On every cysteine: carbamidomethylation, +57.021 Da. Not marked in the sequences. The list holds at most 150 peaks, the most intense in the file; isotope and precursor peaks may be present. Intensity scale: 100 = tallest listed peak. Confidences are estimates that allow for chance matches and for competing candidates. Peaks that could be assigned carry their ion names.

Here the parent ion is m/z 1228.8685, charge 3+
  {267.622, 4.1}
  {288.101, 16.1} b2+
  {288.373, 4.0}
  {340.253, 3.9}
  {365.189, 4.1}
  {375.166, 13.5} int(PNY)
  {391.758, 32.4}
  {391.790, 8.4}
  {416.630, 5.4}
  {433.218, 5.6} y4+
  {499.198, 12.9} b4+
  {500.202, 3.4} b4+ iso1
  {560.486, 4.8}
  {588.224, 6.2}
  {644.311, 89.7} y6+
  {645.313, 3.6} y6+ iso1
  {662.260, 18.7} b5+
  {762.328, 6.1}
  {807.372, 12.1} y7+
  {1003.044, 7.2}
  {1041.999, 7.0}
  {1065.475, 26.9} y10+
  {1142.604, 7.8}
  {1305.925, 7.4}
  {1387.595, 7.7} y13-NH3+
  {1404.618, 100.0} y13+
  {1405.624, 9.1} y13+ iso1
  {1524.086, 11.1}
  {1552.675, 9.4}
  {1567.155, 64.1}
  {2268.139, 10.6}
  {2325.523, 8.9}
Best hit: (+42.01)-MNPNYPDLSAWNLSGSQDTFPNQGSNYPNGNSR
Probability correct: 0.90
Also possible: none in contention
Mods: acetylation on the N-terminus
Elemental formula: C157H226N46O56S
Calculated monoisotopic mass: 3683.5972 Da
Organism: Schistosoma mansoni
Neutral mass: 3683.584 Da
Order taken from the database: M1-N2, P3-N4, P6-F20, P21-Q23, G24-N26, P28-N29, G30-R33

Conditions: The sample under study is from Schistosoma mansoni. Sample details: material: esophageal fragment; time: adult, 45 days after mouse infection. The peptides result from digestion with trypsin.